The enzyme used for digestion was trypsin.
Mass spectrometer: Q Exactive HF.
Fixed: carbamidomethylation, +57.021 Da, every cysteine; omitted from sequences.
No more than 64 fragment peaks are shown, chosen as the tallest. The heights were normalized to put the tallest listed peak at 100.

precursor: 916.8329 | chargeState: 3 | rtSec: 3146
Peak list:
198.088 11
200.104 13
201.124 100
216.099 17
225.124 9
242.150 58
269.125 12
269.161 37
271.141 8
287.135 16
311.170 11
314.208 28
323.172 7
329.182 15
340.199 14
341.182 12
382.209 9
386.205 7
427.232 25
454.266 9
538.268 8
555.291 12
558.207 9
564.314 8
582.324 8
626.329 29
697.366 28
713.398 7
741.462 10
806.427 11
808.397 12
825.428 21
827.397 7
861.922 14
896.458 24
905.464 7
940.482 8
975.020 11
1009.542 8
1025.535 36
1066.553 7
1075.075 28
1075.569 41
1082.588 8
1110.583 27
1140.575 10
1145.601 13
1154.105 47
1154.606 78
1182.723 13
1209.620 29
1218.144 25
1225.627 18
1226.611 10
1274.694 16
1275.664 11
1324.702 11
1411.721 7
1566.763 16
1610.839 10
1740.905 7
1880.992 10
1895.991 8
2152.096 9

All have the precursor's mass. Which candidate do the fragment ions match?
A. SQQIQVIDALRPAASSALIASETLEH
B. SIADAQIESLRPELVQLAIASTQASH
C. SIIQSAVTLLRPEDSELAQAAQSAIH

Result: C, SIIQSAVTLLRPEDSELAQAAQSAIH. Matched fragment ions of the b and y series: 2 for A, 4 for B and 22 for C.

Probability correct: 0.99
Fragment annotation: 269.161: y(2), 340.199: y(3), 427.232: y(4), 555.291: y(5), 626.329: y(6), 697.366: y(7), 825.428: y(8), 896.458: y(9), 1009.542: y(10), 1225.627: y(12), 1566.763: y(15), 861.922: y(16) 2+, 975.020: y(18) 2+, 1025.535: y(19) 2+, 1075.075: y(20) 2+, 1110.583: y(21) 2+, 1154.105: y(22) 2+, 1218.144: y(23) 2+, 1274.694: y(24) 2+, 201.124: b(2), 314.208: b(3), 1182.723: b(11), 538.268: y(5)-NH3, 808.397: y(8)-NH3, 1066.553: y(20)-NH3 2+, 1145.601: y(22)-NH3 2+, 1209.620: y(23)-NH3 2+, 582.324: b(6)-H2O, 198.088: int QS-H2O, 200.104: int AQ, 216.099: int QS, 242.150: int IQ, 269.125: int QSA-H2O, 271.141: int AQA, 287.135: int QSA, 311.170: int IQS-H2O, 329.182: int IQS, 386.205: int QSAV, 558.207: int PEDSE, 1075.569: y(20) 2+ 13C, 1154.606: y(22) 2+ 13C